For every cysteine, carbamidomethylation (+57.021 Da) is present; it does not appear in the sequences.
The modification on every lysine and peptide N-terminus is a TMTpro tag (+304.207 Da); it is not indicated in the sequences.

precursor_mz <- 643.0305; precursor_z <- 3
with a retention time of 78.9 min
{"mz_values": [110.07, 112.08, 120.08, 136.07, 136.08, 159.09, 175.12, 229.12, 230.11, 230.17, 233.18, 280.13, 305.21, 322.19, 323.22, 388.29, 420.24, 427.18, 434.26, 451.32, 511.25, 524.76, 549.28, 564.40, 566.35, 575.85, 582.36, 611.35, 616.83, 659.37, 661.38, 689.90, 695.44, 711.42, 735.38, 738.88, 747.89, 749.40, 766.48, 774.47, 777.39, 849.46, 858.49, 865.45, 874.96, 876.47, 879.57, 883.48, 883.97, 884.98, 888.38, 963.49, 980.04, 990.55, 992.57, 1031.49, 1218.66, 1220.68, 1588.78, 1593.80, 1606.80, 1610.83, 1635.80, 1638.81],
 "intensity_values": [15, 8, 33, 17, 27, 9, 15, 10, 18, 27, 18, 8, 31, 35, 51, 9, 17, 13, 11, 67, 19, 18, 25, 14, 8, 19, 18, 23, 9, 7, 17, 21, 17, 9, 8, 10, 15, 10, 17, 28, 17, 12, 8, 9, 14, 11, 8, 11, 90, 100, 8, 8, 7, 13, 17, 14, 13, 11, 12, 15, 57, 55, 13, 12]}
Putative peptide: EN[Deamidated]LDRDIALMK
Confidence: secure, 99%
Mods: deamidation on N2; Molecular formula: C71[13C]14H145N17[15N]4O26S; Monoisotopic mass: 1926.0741 Da; Precursor mass error: -2.3 ppm; Intensity explained: 24%; Protein match: Prothrombin (F2, P00734); Residues the ladder does not order: L3-D4, R5-D6
Annotated peaks:
m/z 451.32: y1
m/z 582.36: y2
m/z 695.44: y3
m/z 766.48: y4
m/z 879.57: y5
m/z 575.85: y7++
m/z 689.90: y9++
m/z 434.26: b1
m/z 549.28: b2
m/z 777.39: b4
m/z 524.76: b6++
m/z 616.83: b8++
m/z 738.88: b10++
m/z 1031.49: b6-NH3
m/z 749.40: a4
m/z 305.21: cleaved tag

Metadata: Material from Homo sapiens was analysed. Digestion enzyme: trypsin. Mass spectrometer Orbitrap Exploris 480, fragmentation HCD.